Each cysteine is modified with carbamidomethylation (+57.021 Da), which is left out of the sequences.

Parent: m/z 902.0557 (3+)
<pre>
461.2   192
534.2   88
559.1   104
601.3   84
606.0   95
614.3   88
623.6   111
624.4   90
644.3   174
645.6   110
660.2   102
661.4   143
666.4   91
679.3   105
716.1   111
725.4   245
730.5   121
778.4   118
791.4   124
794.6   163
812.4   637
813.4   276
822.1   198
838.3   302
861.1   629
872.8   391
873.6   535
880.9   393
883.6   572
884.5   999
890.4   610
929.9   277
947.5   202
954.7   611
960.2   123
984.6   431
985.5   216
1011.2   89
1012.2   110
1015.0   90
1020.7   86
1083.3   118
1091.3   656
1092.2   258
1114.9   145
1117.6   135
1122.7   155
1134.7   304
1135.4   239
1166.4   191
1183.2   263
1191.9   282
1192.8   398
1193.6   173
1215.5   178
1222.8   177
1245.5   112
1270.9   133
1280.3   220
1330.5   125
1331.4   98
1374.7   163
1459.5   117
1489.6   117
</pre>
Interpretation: SSM[Oxidation]DSCLYRVDENM[Oxidation]TASTYSLNK
Chance of being right: 0.99
Not ruled out: none in contention
Modifications: oxidation on M3 and oxidation on M14; Formula: C109H174N30O44S3; Share of listed intensity explained: 48%; From protein: Protein TANC2 (TANC2, Q9HCD6); Position in protein: 219-241; Precursor neutral mass: 2703.145 Da
Fragment annotation: 461.2 -> y4+, 559.1 -> b9++, 623.6 -> y11++, 725.4 -> y6+, 730.5 -> b12++, 778.4 -> b13-H2O++, 812.4 -> y7+, 813.4 -> y7+ isotope, 861.1 -> b14++, 872.8 -> y15++, 883.6 -> y8+, 954.7 -> y16++, 960.2 -> b8+, 984.6 -> y9+, 985.5 -> y9+ isotope, 1011.2 -> y17++, 1091.3 -> y18++, 1122.7 -> b19++, 1134.7 -> y19++, 1166.4 -> b20++, 1215.5 -> b10+, 1222.8 -> b21++, 1245.5 -> y11+, 1330.5 -> b11+, 1331.4 -> b11+ isotope, 1374.7 -> y12+, 1459.5 -> b12+, 1489.6 -> y13+

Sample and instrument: Organism(s): Homo sapiens. Experimental condition: strain: MCF-7; material: cells; extract: immunoprecipitate, in-gel trypsin digest. Enzyme: trypsin. Fragment m/z values are accurate only to about 0.5.